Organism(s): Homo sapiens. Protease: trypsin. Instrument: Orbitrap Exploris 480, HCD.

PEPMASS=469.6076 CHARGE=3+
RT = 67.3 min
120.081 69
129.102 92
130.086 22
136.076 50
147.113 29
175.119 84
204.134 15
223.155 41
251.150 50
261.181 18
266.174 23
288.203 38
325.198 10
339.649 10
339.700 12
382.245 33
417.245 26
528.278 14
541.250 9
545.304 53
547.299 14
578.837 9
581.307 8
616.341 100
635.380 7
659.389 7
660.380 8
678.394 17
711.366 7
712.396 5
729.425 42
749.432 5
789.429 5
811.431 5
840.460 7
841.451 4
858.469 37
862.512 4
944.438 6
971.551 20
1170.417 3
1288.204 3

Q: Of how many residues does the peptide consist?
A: 12 residues in total.

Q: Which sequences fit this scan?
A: HLGKLELAQELR
Match confidence: 0.99

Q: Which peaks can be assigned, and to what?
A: 175.119 -> y1, 223.155 -> a2, 251.150 -> b2, 266.174 -> b5-H2O^2, 288.203 -> y2, 339.700 -> b6^2, 417.245 -> y3, 528.278 -> y4-NH3, 545.304 -> y4, 578.837 -> y10^2, 616.341 -> y5, 635.380 -> y11^2, 660.380 -> b6-H2O, 678.394 -> b6, 712.396 -> y6-NH3, 729.425 -> y6, 840.460 -> y7-H2O, 858.469 -> y7, 862.512 -> b8, 971.551 -> y8

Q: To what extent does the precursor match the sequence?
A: We calculate m/z 469.6087, so the error is -2.3 ppm.

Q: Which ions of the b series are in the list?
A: b2, b6 and b8.

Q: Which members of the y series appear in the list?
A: y1, y2, y3, y4, y5, y6, y7, y8, y10 and y11.